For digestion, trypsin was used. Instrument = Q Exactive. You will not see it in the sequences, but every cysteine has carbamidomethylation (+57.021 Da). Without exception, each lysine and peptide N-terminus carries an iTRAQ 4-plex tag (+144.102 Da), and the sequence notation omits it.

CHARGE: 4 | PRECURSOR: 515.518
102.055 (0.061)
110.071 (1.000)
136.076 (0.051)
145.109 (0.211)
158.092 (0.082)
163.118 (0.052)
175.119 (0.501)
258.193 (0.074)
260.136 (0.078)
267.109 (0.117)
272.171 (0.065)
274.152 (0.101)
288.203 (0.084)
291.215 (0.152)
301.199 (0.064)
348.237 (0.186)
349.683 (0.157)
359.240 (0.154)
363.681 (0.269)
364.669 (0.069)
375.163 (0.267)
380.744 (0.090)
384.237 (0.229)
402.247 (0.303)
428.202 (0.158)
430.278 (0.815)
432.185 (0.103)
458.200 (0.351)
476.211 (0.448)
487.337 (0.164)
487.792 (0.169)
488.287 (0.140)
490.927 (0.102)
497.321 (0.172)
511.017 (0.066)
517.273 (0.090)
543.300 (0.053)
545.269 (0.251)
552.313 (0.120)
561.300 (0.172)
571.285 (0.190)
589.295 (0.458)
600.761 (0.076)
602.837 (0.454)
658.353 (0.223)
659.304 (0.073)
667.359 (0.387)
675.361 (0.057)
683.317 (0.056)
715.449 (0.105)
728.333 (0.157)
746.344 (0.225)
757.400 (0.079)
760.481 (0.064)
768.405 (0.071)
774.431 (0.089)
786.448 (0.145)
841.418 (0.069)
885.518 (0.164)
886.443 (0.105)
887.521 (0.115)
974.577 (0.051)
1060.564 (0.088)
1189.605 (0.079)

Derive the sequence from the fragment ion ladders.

Precursor m/z = 515.518, charge = 4+, neutral mass = 2058.043 Da.

The y series is read from the C-terminus and starts from water plus a proton (19.018):
y1 175.119: +156.101 = R
y2 288.203: +113.084 = L/I
y3 359.240: +71.037 = A
y4 488.287: +129.047 = E
y5 760.481: +272.194 = K(+144.10)
y7 974.577: +214.096 = a gap that fits D + V (order open)
Whole peptide (MH+) minus the last y ion: 1084.47 = an unresolved gap

b ladder from the N-terminus, baseline proton = 1.007:
b1 260.136: +259.129 = D with the terminal +144.10
b2 375.163: +115.027 = D
b3 476.211: +101.048 = T
b4 589.295: +113.084 = L/I

Across the two ladders, b 589.295 to the complement of y 974.577: 496.19 = an unresolved gap

From these steps alone: DDTL[gap 496.19][gap 214.096]KEALR. L stands for leucine or isoleucine, which have the same mass.

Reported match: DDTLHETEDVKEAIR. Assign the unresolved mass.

496.19 Da is HETE, whose residues add up to 496.192.
214.096 Da is DV, whose residues add up to 214.095.
The whole peptide comes to 2058.047 Da, against 2058.043 measured.

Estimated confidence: 0.99
Fragment ions:
175.119 → y1 +R
288.203 → y2 +I
359.240 → y3 +A
488.287 → y4 +E
760.481 → y5 +K
380.744 → y5(2+)
430.278 → y6(2+) +V
974.577 → y7 +D
487.792 → y7(2+)
552.313 → y8(2+) +E
602.837 → y9(2+) +T
667.359 → y10(2+) +E
490.927 → y11(3+) +H
260.136 → b1 +D
375.163 → b2 +D
476.211 → b3 +T
589.295 → b4 +L
363.681 → b5(2+) +H
428.202 → b6(2+) +E
600.761 → b9(2+) +TED
158.092 → y1-17
658.353 → y10-18(2+)
458.200 → b3-18
571.285 → b4-18
561.300 → a4
511.017 → parent-18(4+)
267.109 → HE internal
384.237 → KE-18 internal
402.247 → KE internal
102.055 → imm(E)
110.071 → imm(H)
145.109 → cleaved tag